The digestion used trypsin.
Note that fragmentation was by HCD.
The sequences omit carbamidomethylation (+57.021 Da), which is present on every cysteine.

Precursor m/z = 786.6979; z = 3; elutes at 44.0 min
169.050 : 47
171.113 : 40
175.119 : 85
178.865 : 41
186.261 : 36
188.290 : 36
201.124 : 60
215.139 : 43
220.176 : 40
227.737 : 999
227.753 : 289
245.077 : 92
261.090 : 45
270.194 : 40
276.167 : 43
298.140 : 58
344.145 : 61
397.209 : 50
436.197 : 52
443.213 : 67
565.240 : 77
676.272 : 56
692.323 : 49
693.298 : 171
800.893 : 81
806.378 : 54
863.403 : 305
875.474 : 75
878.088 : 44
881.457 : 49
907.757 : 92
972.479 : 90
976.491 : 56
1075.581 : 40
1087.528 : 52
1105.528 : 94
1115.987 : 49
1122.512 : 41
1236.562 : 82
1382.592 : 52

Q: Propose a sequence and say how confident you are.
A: EDVVTACYALMELGIQECTR (prob. 99%)

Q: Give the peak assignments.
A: 863.403 y7; 693.298 y5; 1105.528 y9; 245.077 b2; 175.119 y1; 1236.562 y10; 565.240 y4; 443.213 b4; 344.145 b3; 676.272 y5-NH3; 976.491 y8; 806.378 y6; 436.197 y3; 1382.592 b12; 1087.528 y9-H2O; 276.167 y2; 1122.512 b10

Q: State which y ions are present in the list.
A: y1, y2, y3, y4, y5, y6, y7, y8, y9 and y10.

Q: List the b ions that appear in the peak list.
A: b2, b3, b4, b10 and b12.